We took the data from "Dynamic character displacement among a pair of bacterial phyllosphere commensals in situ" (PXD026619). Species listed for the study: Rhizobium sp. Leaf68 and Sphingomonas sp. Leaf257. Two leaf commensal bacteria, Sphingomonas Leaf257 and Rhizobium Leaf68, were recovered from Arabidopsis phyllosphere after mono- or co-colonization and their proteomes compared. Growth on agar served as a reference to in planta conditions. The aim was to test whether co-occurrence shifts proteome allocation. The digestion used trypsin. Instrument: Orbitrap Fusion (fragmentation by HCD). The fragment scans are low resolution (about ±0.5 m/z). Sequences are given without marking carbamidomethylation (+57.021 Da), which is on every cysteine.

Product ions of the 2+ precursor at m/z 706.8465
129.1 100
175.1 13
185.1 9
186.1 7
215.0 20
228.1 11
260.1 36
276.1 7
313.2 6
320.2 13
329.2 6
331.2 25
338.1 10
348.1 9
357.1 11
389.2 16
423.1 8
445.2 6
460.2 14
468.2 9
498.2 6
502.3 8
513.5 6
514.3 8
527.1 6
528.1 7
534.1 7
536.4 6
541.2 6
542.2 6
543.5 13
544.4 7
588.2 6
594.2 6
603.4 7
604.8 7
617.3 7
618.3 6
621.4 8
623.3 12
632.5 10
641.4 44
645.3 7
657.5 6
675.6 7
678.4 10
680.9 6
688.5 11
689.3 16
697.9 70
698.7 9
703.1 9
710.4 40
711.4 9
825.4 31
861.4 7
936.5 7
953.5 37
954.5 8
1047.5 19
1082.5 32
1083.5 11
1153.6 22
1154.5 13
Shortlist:
- MKAEQDSSLTFR (99%)
Modified residues: none
Elemental formula: C59H97N17O21S
Monoisotopic mass: 1411.6766 Da
Bond coverage: 10 of 11
Precursor neutral mass: 1411.678 Da
Labelled peaks: 175.1 (y1), 260.1 (b2), 313.2 (b3-H2O), 331.2 (b3), 423.1 (y3), 460.2 (b4), 468.2 (y8-H2O^2), 536.4 (y4), 588.2 (b5), 623.3 (y5), 632.5 (y11-H2O^2), 641.4 (y11^2), 697.9 (p-H2O^2), 698.7 (p-NH3^2), 710.4 (y6), 711.4 (y6 isotope), 825.4 (y7), 936.5 (y8-NH3), 953.5 (y8), 954.5 (y8 isotope), 1082.5 (y9), 1083.5 (y9 isotope), 1153.6 (y10), 1154.5 (y10 isotope)